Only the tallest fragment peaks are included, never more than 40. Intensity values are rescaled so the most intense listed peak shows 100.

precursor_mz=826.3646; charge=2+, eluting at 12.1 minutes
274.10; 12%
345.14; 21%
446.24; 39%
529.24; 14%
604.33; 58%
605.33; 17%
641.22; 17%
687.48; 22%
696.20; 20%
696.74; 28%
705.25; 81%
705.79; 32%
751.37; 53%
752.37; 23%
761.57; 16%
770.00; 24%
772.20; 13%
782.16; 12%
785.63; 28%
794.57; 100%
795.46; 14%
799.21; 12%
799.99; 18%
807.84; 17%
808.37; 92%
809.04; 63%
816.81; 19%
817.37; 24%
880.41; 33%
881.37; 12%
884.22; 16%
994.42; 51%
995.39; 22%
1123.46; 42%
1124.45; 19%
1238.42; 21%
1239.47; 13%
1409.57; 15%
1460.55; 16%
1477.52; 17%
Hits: {"LEGNDENEM(ox)GTTAVR": "almost certain, 99%"}
PTMs: oxidation on M9
Molecular formula: C64H106N20O29S
Calculated mass: 1650.7155 Da
Backbone bonds with an ion: 12 of 14
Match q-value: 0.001
Neutral mass: 1650.715 Da
Termini: one end was not made by the enzyme
Peaks accounted for:
  274.10 y2
  345.14 y3
  446.24 y4
  529.24 b5
  604.33 y6
  605.33 y6 M+1
  641.22 b6-17
  705.25 y13^2
  751.37 y7
  752.37 y7 M+1
  770.00 y14^2
  772.20 b7
  817.37 parent-18^2
  880.41 y8
  881.37 y8 M+1
  884.22 b8-17
  994.42 y9
  995.39 y9 M+1
  1123.46 y10
  1124.45 y10 M+1
  1238.42 y11
  1239.47 y11 M+1
  1409.57 y13
  1460.55 b14-17
  1477.52 b14

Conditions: The protease used was trypsin. The instrument was LTQ Orbitrap Velos. MS2 resolution: low (0.5 m/z tolerance).